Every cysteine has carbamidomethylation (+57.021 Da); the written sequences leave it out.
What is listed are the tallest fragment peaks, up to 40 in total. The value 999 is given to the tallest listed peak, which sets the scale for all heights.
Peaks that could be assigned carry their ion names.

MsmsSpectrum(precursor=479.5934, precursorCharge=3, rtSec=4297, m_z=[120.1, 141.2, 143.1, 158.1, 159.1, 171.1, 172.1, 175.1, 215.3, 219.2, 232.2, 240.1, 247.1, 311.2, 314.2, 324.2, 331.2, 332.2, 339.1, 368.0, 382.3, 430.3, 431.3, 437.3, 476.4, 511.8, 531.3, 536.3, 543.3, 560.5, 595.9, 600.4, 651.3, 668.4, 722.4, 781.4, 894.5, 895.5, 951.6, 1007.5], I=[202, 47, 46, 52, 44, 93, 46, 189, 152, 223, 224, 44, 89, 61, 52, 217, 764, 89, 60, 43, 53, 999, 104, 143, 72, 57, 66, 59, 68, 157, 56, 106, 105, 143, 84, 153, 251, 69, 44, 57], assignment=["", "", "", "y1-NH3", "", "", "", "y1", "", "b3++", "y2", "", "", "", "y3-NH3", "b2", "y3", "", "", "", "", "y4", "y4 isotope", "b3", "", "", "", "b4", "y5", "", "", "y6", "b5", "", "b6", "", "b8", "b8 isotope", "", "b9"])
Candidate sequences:
1. WHIVDADGLVVGR	0.99
PTMs: none | Calculated monoisotopic mass: 1435.7572 Da | Precursor mass error: +0.8 ppm | Explained intensity: 67% | Backbone bonds with an ion: 11 of 12 | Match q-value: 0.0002 | Residues the ladder does not order: W1-H2

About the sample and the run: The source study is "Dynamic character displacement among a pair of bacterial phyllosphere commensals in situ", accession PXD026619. The study covers Rhizobium sp. Leaf68 and Sphingomonas sp. Leaf257. Cell pellets lysed in urea with sonication, reduced, alkylated, trypsin digested, C18 desalted; analysed by nanoUPLC on Orbitrap Fusion Tribrid, 3% ACN/0.1% FA resolubilization. The peptides come from proteins digested with trypsin. MS/MS on Orbitrap Fusion, fragmentation by HCD. Fragment masses are of low resolution, good to about 0.5 m/z.